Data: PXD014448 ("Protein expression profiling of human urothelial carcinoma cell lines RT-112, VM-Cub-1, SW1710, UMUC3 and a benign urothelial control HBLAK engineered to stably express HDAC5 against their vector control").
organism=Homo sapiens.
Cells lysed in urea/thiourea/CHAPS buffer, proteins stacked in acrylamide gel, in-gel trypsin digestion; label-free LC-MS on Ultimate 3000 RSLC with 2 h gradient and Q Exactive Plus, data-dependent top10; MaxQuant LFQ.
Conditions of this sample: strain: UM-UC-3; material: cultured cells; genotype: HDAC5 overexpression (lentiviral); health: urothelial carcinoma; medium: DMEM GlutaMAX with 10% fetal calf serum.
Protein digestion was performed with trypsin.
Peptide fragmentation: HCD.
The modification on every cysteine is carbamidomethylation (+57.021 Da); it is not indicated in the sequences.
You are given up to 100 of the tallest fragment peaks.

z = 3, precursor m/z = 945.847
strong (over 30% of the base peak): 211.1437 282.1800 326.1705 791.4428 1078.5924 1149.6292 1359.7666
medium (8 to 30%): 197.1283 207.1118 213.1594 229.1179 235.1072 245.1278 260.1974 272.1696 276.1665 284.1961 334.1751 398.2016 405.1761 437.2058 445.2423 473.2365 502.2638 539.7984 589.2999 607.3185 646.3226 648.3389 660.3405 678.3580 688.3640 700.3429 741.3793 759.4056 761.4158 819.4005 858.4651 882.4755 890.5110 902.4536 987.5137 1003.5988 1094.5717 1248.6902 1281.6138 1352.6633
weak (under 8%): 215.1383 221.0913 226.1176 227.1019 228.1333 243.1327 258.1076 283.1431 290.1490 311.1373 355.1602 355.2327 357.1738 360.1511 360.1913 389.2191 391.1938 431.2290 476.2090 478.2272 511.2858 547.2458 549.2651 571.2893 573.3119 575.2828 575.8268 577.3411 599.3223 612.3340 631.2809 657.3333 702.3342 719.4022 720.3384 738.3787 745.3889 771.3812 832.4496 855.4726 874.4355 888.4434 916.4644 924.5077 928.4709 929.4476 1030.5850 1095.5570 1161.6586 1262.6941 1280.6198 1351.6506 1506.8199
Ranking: {"AYEPQELKPFVTAISSALVIAAVFDR": 0.90}
Monoisotopic mass: 2834.5218 Da
Intensity explained: 17%
Bonds covered: 10 of 25
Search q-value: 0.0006
From protein: Tubulin-specific chaperone D (TBCD, Q9BTW9)
Protein positions: 477-502
Precursor neutral mass: 2834.519 Da
Peaks accounted for: 207.1118 = a2, 235.1072 = b2, 290.1490 = y2, 437.2058 = y3, 589.2999 = y5-H2O, 607.3185 = y5, 660.3405 = y6-H2O, 678.3580 = y6, 791.4428 = y7, 890.5110 = y8, 1003.5988 = y9, 1161.6586 = y11, 1248.6902 = y12